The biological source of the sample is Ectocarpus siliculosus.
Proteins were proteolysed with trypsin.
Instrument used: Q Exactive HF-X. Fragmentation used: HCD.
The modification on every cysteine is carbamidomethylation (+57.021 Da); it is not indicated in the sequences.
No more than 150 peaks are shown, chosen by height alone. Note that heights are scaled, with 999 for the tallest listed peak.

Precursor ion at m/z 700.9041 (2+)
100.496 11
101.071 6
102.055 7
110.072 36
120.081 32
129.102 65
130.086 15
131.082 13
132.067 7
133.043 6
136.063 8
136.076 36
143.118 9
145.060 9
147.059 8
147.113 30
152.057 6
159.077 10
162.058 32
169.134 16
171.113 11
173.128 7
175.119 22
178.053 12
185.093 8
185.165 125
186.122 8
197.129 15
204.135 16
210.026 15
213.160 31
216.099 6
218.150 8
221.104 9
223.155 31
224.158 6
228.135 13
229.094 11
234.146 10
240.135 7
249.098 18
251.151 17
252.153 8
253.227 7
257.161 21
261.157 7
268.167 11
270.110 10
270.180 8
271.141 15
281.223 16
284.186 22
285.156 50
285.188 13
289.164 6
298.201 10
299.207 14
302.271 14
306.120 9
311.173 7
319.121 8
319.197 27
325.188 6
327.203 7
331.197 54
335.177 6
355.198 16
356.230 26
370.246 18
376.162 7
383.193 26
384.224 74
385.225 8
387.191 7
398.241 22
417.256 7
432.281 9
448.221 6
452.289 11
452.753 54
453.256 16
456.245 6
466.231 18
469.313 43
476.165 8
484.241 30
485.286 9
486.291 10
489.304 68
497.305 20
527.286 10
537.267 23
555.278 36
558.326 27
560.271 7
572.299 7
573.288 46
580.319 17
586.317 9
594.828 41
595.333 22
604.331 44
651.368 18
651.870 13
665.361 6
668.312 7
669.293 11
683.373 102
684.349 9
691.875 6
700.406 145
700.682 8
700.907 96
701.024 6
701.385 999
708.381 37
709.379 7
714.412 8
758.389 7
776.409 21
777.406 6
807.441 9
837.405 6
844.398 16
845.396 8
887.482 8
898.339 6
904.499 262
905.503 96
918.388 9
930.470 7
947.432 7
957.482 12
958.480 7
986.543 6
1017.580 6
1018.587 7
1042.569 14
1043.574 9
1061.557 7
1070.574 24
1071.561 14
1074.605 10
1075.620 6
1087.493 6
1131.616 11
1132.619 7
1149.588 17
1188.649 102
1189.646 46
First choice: VIGGGLPVGAYGGRK
Confidence: 98%
Formula: C63H105N19O17; Monoisotopic mass: 1399.7936 Da; Mass error: +0.0 ppm; Matched intensity: 34%; Cleavages seen: 10 of 14; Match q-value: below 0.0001; Protein match: glutamate-1-semialdehyde 2,1-aminomutase (GSA, D7G5Q0); Residues whose order the peaks leave open: V1-I2, G9-A10, G12-R14
Explained peaks:
147.11 y1
417.26 y4
580.32 y5
708.38 y7
807.44 y8
904.50 y9
452.75 y9^2+
1017.58 y10
1074.61 y11
1131.62 y12
1188.65 y13
594.83 y13^2+
213.16 b2
270.18 b3
327.20 b4
384.22 b5
497.31 b6
129.10 y1-18
130.09 y1-17
586.32 y13-17^2+
185.17 a2
299.21 a4
356.23 a5
469.31 a6
700.91 precursor^2+
228.14 int IGG
268.17 int GLP
285.16 int IGGG
325.19 int GGLP
136.08 Imm-Y
385.23 b5 isotope
453.26 y9^2+ isotope
595.33 y13^2+ isotope
709.38 y7 isotope
905.50 y9 isotope
1018.59 y10 isotope
1132.62 y12 isotope
1189.65 y13 isotope